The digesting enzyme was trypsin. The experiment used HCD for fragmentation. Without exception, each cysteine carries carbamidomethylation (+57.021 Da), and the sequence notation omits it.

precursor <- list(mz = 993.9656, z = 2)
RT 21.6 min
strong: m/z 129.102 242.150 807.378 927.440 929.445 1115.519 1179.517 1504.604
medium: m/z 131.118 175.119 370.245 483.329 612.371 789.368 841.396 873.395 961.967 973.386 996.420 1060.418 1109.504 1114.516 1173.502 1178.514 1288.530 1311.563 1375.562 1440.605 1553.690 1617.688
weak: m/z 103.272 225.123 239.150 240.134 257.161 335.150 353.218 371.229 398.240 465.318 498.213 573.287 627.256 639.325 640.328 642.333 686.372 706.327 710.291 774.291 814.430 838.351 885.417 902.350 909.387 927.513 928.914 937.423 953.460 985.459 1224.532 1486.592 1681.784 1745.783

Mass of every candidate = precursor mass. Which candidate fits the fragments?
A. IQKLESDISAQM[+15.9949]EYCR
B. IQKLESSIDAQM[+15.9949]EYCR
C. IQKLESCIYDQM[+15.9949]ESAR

Pick A, IQKLESDISAQM[+15.9949]EYCR.

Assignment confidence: near certain, 99%
Annotation: 175.119 (y1); 225.123 (b2-NH3); 242.150 (b2); 335.150 (y2); 353.218 (b3-NH3); 370.245 (b3); 371.229 (internal-KLE); 465.318 (b4-H2O); 483.329 (b4); 498.213 (y3); 612.371 (b5); 627.256 (y4); 710.291 (y5-CH4SO); 774.291 (y5); 814.430 (b7); 838.351 (y6-CH4SO); 841.396 (y14-CH4SO²⁺); 873.395 (y14²⁺); 902.350 (y6); 909.387 (y7-CH4SO); 927.513 (b8); 928.914 (y15-NH3²⁺); 937.423 (y15²⁺); 961.967 (prec-CH4SO²⁺); 973.386 (y7); 985.459 (prec-NH3²⁺); 996.420 (y8-CH4SO); 1060.418 (y8); 1109.504 (y9-CH4SO); 1173.502 (y9); 1224.532 (y10-CH4SO); 1288.530 (y10); 1311.563 (y11-CH4SO); 1375.562 (y11); 1440.605 (y12-CH4SO); 1486.592 (y12-H2O); 1504.604 (y12); 1553.690 (y13-CH4SO); 1617.688 (y13); 1681.784 (y14-CH4SO); 1745.783 (y14)